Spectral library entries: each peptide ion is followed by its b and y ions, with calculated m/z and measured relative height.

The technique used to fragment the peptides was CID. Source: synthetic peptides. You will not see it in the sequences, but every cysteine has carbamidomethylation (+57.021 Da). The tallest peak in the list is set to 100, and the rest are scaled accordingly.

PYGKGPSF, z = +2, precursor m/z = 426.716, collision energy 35
(166.086 5) [y1]  (253.118 2) [y2]  (261.123 19) [b2]
(318.145 2) [b3]  (344.177 4) [b7^2]  (350.171 2) [y3]
(378.190 2) [y7^2]  (407.193 6) [y4]  (446.240 3) [b4]
(535.287 2) [y5]  (592.309 100) [y6]  (600.314 2) [b6]
(687.346 4) [b7]  (755.372 40) [y7]

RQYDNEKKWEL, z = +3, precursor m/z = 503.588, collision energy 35
(261.145 2) [y2]  (282.132 3) [b4^2]  (285.167 12) [b2]
(339.154 2) [b5^2]  (352.211 9) [y5^2]  (403.675 5) [b6^2]
(416.732 8) [y6^2]  (447.224 11) [y3]  (448.230 30) [b3]
(467.723 12) [b7^2]  (473.753 76) [y7^2]  (531.770 27) [b8^2]
(563.257 100) [b4]  (575.319 14) [y4]  (612.798 6) [y9^2]
(624.810 41) [b9^2]  (677.300 23) [b5]  (689.331 56) [b10^2]
(703.414 17) [y5]  (806.343 23) [b6]  (832.456 3) [y6]
(934.438 11) [b7]  (1062.533 3) [b8]

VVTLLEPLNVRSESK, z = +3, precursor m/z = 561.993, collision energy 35
(199.144 7) [b2]  (234.145 2) [y2]  (300.192 3) [b3]
(413.276 3) [b4]  (515.288 4) [y9^2]  (526.360 4) [b5]
(579.809 10) [y10^2]  (636.351 31) [y11^2]  (655.403 2) [b6]
(692.893 11) [y12^2]  (725.917 1) [b13^2]  (743.417 100) [y13^2]

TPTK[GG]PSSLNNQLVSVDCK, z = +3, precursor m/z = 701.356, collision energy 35
(261.123 2) [y4^2]  (271.650 2) [b4^2]  (300.155 3) [b3]
(304.639 1) [y5^2]  (307.143 18) [y2]  (354.173 1) [y6^2]
(407.209 1) [b7^2]  (410.715 2) [y7^2]  (422.170 20) [y3]
(463.751 3) [b8^2]  (474.745 3) [y8^2]  (520.772 4) [b9^2]
(521.239 16) [y4]  (531.766 5) [y9^2]  (542.293 19) [b4]
(577.794 11) [b10^2]  (588.788 4) [y10^2]  (608.271 100) [y5]
(639.346 7) [b5]  (641.823 23) [b11^2]  (645.330 5) [y11^2]
(688.846 5) [y12^2]  (707.339 30) [y6]  (726.378 7) [b6]
(732.362 2) [y13^2]  (747.899 33) [b13^2]  (780.888 36) [y14^2]
(791.415 8) [b14^2]  (813.410 3) [b7]  (820.423 43) [y7]
(840.949 7) [b15^2]  (898.463 10) [b16^2]  (901.957 4) [y15^2]
(926.494 11) [b8]  (948.482 9) [y8]  (952.481 8) [y16^2]
(978.478 6) [b17^2]  (1001.007 2) [y17^2]  (1040.537 7) [b9]
(1062.525 5) [y9]  (1154.580 3) [b10]  (1176.568 4) [y10]
(1282.639 1) [b11]

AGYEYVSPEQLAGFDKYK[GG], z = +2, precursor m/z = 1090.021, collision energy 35
(421.172 3) [b4]  (424.219 11) [y2]  (552.314 13) [y3]
(584.235 11) [b5]  (667.341 14) [y4]  (683.304 16) [b6]
(705.357 4) [y11^2]  (748.873 7) [y12^2]  (770.336 9) [b7]
(798.407 2) [y13^2]  (814.409 8) [y5]  (871.431 36) [y6]
(879.938 9) [y14^2]  (942.468 27) [y7]  (944.460 6) [y15^2]
(996.431 4) [b9]  (1025.991 4) [y16^2]  (1054.502 2) [y17^2]
(1055.552 13) [y8]  (1124.490 3) [b10]  (1183.611 4) [y9]
(1237.573 9) [b11]  (1308.611 11) [b12]  (1312.653 3) [y10]
(1365.632 3) [b13]  (1409.706 74) [y11]  (1496.738 100) [y12]
(1512.701 6) [b14]  (1595.806 16) [y13]  (1627.728 6) [b15]
(1755.822 4) [b16]  (1758.870 5) [y14]  (1918.886 9) [b17]

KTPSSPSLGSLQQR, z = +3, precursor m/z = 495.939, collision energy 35
(175.119 7) [y1]  (216.122 2) [y3^2]  (230.150 7) [b2]
(272.664 7) [y4^2]  (299.663 2) [b6^2]  (303.178 39) [y2]
(316.180 20) [y5^2]  (327.203 2) [b3]  (343.179 5) [b7^2]
(344.690 37) [y6^2]  (399.721 29) [b8^2]  (401.233 17) [y7^2]
(414.235 7) [b4]  (428.232 46) [b9^2]  (431.236 100) [y3]
(471.748 20) [b10^2]  (501.267 10) [b5]  (528.290 85) [b11^2]
(536.791 5) [y10^2]  (544.320 27) [y4]  (592.320 41) [b12^2]
(628.833 7) [y12^2]  (631.352 34) [y5]  (656.349 15) [b13^2]
(679.357 15) [y13^2]  (685.352 37) [b7]  (688.374 68) [y6]
(798.436 27) [b8]  (801.458 2) [y7]  (855.457 10) [b9]
(942.489 5) [b10]  (1055.573 2) [b11]

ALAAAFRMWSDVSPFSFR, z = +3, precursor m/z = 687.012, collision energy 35
(256.166 4) [b3]  (322.187 2) [y2]  (327.203 17) [b4]
(370.690 20) [y6^2]  (398.240 7) [b5]  (409.219 6) [y3]
(420.224 2) [y7^2]  (477.738 1) [y8^2]  (509.768 17) [b9^2]
(521.254 8) [y9^2]  (545.308 6) [b6]  (553.284 15) [b10^2]
(556.288 17) [y4]  (610.798 49) [b11^2]  (614.293 6) [y10^2]
(653.341 92) [y5]  (660.332 61) [b12^2]  (679.814 2) [y11^2]
(701.409 7) [b7]  (703.848 77) [b13^2]  (740.373 86) [y6]
(752.374 2) [b14^2]  (757.864 9) [y12^2]  (825.909 4) [b15^2]
(831.398 51) [y13^2]  (832.450 12) [b8]  (839.441 11) [y7]
(866.917 46) [y14^2]  (869.424 5) [b16^2]  (902.435 22) [y15^2]
(937.954 100) [y16^2]  (942.959 4) [b17^2]  (954.468 10) [y8]
(1018.529 14) [b9]  (1041.500 17) [y9]  (1105.561 4) [b10]
(1220.588 11) [b11]  (1227.579 1) [y10]  (1319.656 7) [b12]
(1406.688 5) [b13]

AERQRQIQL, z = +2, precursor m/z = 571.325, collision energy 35
(243.127 9) [b4^2]  (260.160 3) [y2]  (321.178 6) [b5^2]
(357.188 9) [b3]  (385.207 12) [b6^2]  (441.749 18) [b7^2]
(471.286 100) [y7^2]  (485.247 3) [b4]  (505.778 24) [b8^2]
(535.807 3) [y8^2]  (641.348 9) [b5]  (657.404 6) [y5]
(785.463 15) [y6]

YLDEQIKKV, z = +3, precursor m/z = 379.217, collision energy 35
(246.181 1) [y2]  (277.155 13) [b2]  (308.213 1) [y5^2]
(372.734 5) [y6^2]  (392.182 1) [b3]  (430.248 100) [y7^2]
(486.790 34) [y8^2]  (487.360 14) [y4]